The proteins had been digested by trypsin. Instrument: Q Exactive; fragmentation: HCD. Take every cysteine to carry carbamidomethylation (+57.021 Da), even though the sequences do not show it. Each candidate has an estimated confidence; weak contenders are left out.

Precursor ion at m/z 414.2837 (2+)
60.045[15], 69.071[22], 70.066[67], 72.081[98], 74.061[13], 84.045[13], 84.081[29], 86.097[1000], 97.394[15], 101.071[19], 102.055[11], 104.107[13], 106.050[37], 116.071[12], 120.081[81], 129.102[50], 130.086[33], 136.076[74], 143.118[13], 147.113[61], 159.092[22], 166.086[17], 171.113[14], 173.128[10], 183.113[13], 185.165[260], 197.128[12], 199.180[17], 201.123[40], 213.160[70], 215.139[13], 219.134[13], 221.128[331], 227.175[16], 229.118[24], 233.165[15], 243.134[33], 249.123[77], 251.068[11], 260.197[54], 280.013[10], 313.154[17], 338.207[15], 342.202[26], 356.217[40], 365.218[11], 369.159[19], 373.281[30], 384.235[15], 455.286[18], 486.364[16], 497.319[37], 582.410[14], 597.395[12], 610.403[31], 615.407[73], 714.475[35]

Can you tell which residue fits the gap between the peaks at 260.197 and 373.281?
Gap: 113.084 | Match: leucine or isoleucine (L/I) | Residue mass: 113.084

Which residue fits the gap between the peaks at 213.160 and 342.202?
The gap comes to 129.042. The residue that fits is glutamate (E), residue mass 129.043.

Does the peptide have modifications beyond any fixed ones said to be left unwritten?
No, none.

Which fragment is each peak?
72.081: V immonium, 84.045: E-H2O immonium, 84.081: K-NH3 immonium, 86.097: L/I immonium, 102.055: E immonium, 129.102: y1-H2O, 130.086: y1-NH3, 147.113: y1, 185.165: a2, 199.180: internal-IL-CO, 201.123: internal-VE-CO, 213.160: b2, 215.139: internal-EI-CO, 227.175: internal-IL, 229.118: internal-VE, 243.134: internal-EI, 260.197: y2, 338.207: internal-EIL-H2O, 342.202: b3, 356.217: internal-EIL, 373.281: y3, 455.286: b4, 486.364: y4, 597.395: y5-H2O, 615.407: y5, 714.475: y6

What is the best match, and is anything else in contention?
{"IVEILLK": 0.95}

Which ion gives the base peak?
For m/z 86.097, the assignment is L/I immonium: the immonium ion of leucine or isoleucine.